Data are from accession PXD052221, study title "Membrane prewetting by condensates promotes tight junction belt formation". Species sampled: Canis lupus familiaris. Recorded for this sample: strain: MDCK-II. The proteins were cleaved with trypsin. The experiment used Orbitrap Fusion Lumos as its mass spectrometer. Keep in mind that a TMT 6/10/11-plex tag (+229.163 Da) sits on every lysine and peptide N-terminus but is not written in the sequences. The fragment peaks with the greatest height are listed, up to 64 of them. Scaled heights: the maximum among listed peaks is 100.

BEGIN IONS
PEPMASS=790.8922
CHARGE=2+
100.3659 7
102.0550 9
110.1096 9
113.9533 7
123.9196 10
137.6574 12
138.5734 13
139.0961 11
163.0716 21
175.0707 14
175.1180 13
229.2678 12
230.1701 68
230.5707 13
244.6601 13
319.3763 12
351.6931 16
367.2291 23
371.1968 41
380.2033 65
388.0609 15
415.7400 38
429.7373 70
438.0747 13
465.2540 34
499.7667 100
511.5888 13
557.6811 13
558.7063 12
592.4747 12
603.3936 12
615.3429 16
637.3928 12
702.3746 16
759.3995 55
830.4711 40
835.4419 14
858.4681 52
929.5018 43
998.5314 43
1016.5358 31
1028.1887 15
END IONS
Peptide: HTFSGVASVESSSG
How sure: 0.99
Monoisotopic mass: 1579.7681 Da
Explained intensity: 53%
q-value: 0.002
Termini: one end was not made by the enzyme
Order not fixed by the main ion series: T2-F3, V9-S12, S13-G14
Ion assignments: y2 163.0716, b1 367.2291, b3 615.3429, b4 702.3746, b5 759.3995, b6 858.4681, b7 929.5018, b7++ 465.2540, b8 1016.5358, b8-H2O 998.5314, b8-H2O++ 499.7667, a6 830.4711, internal SS 175.0707, imm E 102.0550, cleaved tag 230.1701